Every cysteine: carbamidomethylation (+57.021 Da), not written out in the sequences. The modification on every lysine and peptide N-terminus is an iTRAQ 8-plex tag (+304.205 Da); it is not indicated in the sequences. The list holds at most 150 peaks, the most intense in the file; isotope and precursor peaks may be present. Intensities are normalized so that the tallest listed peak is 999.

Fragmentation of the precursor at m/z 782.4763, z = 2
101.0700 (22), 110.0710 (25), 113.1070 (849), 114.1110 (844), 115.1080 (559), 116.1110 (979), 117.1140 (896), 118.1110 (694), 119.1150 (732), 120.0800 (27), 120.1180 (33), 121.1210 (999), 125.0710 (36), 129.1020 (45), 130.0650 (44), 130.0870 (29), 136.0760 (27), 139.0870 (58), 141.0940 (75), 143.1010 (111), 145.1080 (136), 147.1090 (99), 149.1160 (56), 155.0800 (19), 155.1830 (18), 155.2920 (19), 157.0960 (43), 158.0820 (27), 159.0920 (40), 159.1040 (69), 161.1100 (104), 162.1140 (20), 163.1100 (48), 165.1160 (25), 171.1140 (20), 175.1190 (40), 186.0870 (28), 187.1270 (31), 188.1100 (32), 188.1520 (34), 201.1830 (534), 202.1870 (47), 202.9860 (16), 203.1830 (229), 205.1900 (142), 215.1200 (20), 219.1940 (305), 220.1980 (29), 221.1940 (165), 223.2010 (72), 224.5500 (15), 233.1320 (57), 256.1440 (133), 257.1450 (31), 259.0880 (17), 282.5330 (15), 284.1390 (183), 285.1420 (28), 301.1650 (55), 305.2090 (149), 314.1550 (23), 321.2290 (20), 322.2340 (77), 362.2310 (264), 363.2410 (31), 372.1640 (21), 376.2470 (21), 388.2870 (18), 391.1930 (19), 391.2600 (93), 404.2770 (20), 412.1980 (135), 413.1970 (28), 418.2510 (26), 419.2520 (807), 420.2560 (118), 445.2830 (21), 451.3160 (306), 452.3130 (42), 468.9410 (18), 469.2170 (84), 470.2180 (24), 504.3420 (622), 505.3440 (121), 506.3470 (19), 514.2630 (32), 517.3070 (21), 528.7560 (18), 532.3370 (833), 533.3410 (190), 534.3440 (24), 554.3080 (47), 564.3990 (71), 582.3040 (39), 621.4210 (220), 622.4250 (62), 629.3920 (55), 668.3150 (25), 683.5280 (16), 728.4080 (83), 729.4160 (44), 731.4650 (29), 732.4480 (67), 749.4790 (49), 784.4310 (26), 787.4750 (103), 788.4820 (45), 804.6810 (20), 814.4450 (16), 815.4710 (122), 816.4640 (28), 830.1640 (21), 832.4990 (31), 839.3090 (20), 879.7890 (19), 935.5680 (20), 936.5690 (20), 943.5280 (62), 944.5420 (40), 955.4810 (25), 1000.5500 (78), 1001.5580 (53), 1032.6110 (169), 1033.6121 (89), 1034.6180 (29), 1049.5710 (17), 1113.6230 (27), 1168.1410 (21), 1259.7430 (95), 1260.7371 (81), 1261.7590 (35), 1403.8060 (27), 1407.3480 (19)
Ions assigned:
451.3160  y1 +K
564.3990  y2 +L
621.4210  y3 +G
749.4790  y4 +Q
935.5680  y5 +W
1032.6110  y6 +P
362.2310  b1 +G
419.2520  b2 +G
532.3370  b3 +L
629.3920  b4 +P
815.4710  b5 +W
943.5280  b6 +Q
1000.5500  b7 +G
1113.6230  b8 +L
731.4650  y4-H2O
732.4480  y4-NH3
391.2600  a2
504.3420  a3
787.4750  a5
171.1140  int(GL)
186.0870  int(QG)
256.1440  int(PW-CO)
284.1390  int(PW)
372.1640  int(WQG)
412.1980  int(PWQ)
469.2170  int(PWQG)
582.3040  int(PWQGL)
101.0700  imm. Q
159.0920  imm. W
305.2090  whole tag
113.1070  tag reporter
114.1110  tag reporter
115.1080  tag reporter
116.1110  tag reporter
117.1140  tag reporter
118.1110  tag reporter
119.1150  tag reporter
120.1180  tag reporter
121.1210  tag reporter
257.1450  int(PW-CO)+i
285.1420  int(PW)+i
420.2560  b2+i
470.2180  int(PWQG)+i
505.3440  a3+i
506.3470  a3+2i
533.3410  b3+i
534.3440  b3+2i
622.4250  y3+i
788.4820  a5+i
936.5690  y5+i
1001.5580  b7+i
1033.6121  y6+i
1034.6180  y6+2i
Top candidate: GGLPWQGLK
Confidence: very strong
Modified residues: only the fixed ones
Theoretical neutral mass: 1562.9394 Da
Error: -0.9 ppm
Explained intensity: 74%
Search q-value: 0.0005
Protein match: Casein kinase I (PTTT1_LOCUS18465, A0A8J9X3Z2)
Location: 176-184
Observed mass: 1562.938 Da
Order not shown by the fragments: none

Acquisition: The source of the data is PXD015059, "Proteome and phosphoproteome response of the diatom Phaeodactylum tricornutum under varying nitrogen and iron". The sample was taken from Phaeodactylum tricornutum. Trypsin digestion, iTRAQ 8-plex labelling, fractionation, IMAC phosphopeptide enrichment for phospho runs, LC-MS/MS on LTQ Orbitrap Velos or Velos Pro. Digestion protease: trypsin. Measured on LTQ Orbitrap Velos.